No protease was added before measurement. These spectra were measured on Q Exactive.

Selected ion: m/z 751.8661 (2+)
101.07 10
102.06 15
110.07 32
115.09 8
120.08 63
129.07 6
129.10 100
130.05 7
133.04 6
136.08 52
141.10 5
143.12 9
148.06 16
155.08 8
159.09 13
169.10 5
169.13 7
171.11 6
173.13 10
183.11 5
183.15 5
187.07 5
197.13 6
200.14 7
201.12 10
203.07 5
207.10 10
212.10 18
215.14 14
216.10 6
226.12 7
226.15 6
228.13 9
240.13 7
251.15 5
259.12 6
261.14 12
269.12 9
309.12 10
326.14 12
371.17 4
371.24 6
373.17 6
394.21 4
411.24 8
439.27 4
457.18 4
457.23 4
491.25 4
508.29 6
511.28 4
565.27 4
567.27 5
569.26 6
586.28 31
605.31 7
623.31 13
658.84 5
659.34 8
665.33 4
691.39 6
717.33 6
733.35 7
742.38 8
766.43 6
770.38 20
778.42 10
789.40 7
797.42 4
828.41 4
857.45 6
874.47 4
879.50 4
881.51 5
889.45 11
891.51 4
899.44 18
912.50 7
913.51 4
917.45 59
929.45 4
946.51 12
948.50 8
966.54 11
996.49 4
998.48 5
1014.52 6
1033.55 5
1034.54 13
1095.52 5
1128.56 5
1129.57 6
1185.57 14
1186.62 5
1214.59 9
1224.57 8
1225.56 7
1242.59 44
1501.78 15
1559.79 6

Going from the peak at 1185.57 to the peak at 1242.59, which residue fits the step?
Spacing 57.02 -> glycine (G), residue mass 57.02.

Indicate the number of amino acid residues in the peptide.
It has 14 residues.

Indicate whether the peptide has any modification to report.
Negative.

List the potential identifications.
TVGHLDFFPNGGIE
Est. probability: 99%
Next best: nothing close

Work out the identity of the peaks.
148.06 (y1) | 261.14 (y2) | 586.28 (y6) | 733.35 (y7) | 201.12 (b2) | 623.31 (b6) | 770.38 (b7) | 917.45 (b8) | 1128.56 (b10) | 1185.57 (b11) | 1242.59 (b12) | 130.05 (y1-H2O) | 569.26 (y6-NH3) | 183.11 (b2-H2O) | 240.13 (b3-H2O) | 605.31 (b6-H2O) | 899.44 (b8-H2O) | 996.49 (b9-H2O) | 1224.57 (b12-H2O) | 1225.56 (b12-NH3) | 173.13 (a2) | 742.38 (a7) | 889.45 (a8) | 1214.59 (a12) | 228.13 (int GGI) | 269.12 (int PNG) | 326.14 (int PNGG) | 102.06 (imm. E) | 110.07 (imm. H) | 120.08 (imm. F)

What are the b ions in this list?
b2, b6, b7, b8, b10, b11 and b12.

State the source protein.
Pancreatic triacylglycerol lipase (Pnlip, Q6P8U6), residues 237 to 250.

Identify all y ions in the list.
y1, y2, y6 and y7.